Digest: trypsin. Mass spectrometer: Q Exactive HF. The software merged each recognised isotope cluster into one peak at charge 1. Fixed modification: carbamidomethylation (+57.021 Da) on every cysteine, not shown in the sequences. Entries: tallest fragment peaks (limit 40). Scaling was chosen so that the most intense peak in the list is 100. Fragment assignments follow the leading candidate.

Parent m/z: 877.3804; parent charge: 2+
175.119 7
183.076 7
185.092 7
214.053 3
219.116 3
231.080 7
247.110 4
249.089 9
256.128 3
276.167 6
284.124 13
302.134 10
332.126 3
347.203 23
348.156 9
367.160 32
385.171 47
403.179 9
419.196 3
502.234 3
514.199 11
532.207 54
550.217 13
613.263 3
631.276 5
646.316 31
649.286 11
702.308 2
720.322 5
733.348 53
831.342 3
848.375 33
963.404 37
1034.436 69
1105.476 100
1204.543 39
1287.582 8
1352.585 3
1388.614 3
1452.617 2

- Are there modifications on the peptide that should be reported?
  Yes, it has acetylation on the N-terminus and oxidation on M5.

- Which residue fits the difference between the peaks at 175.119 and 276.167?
  Between the peaks lies a gap of 101.048, matching threonine (T), for which the residue mass is 101.048.

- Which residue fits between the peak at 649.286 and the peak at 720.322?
  The match is alanine (A): gap 71.036, residue mass 71.037.

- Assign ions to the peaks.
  {"175.119": "y_1 +R", "276.167": "y_2 +T", "347.203": "y_3 +A", "646.316": "y_6 +PSD", "733.348": "y_7 +S", "848.375": "y_8 +D", "963.404": "y_9 +D", "1034.436": "y_10 +A", "1105.476": "y_11 +A", "1204.543": "y_12 +V", "1452.617": "y_14 +TM[+15.9949]", "302.134": "b_3 +[+42.0106]-SAT", "403.179": "b_4 +T", "550.217": "b_5 +M[+15.9949]", "649.286": "b_6 +V", "720.322": "b_7 +A", "831.342": "y_8-NH3", "1287.582": "y_13-CH4SO", "183.076": "b_2-H2O", "284.124": "b_3-H2O", "385.171": "b_4-H2O", "532.207": "b_5-H2O", "631.276": "b_6-H2O", "702.308": "b_7-H2O", "185.092": "internal SP", "219.116": "internal M[+15.9949]V-CO", "231.080": "internal TM[+15.9949]-H2O", "247.110": "internal M[+15.9949]V", "249.089": "internal TM[+15.9949]", "348.156": "internal TM[+15.9949]V", "419.196": "internal TM[+15.9949]VA"}

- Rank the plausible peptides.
  [+42.0106]-SATTM[+15.9949]VAADDSPSDATR, almost certain

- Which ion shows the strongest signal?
  The m/z 1105.476 peak is y_11, meaning the last 11 residues (AADDSPSDATR), charge 1+.

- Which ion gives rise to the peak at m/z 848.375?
  You are looking at y_8 at m/z 848.375, which corresponds to the last 8 residues (DSPSDATR), charge 1+.

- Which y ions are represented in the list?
  y1, y2, y3, y6, y7, y8, y9, y10, y11, y12 and y14.

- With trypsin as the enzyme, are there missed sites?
  The peptide contains none.